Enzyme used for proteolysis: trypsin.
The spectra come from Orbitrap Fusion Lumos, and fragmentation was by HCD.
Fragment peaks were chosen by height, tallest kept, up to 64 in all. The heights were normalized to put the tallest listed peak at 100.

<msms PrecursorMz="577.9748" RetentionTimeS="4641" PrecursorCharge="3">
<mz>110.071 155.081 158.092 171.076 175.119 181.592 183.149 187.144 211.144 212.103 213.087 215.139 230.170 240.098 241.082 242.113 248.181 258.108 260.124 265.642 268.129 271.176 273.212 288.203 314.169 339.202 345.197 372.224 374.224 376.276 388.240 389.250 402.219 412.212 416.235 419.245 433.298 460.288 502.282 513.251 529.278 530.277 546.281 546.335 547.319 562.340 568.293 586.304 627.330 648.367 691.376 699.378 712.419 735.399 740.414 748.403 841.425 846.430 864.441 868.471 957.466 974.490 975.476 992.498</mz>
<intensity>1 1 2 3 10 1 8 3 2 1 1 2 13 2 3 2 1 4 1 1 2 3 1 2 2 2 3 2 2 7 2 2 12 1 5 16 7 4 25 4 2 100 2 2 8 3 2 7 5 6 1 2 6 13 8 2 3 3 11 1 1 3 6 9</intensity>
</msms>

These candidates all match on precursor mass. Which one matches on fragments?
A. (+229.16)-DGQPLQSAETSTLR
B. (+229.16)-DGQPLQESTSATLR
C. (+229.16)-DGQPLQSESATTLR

Candidate B: (+229.16)-DGQPLQESTSATLR.

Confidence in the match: very high, 99%
Labelled peaks: 158.092 is y1-NH3+, 175.119 is y1+, 183.149 is internal PL-CO, 187.144 is internal TL-CO, 211.144 is internal PL, 215.139 is internal TL, 230.170 is cleaved tag, 240.098 is internal QE-H2O, 242.113 is internal TSA-H2O, 258.108 is internal QE, 260.124 is internal TSA, 271.176 is y2-NH3+, 288.203 is y2+, 339.202 is internal QPL, 345.197 is b1+, 372.224 is y3-NH3+, 374.224 is a2+, 389.250 is y3+, 402.219 is b2+, 460.288 is y4+, 502.282 is a3+, 513.251 is b3-NH3+, 530.277 is b3+, 547.319 is y5+, 627.330 is b4+, 648.367 is y6+, 712.419 is a5+, 735.399 is y7+, 740.414 is b5+, 846.430 is y8-H2O+, 864.441 is y8+, 868.471 is b6+, 974.490 is y9-H2O+, 975.476 is y9-NH3+, 992.498 is y9+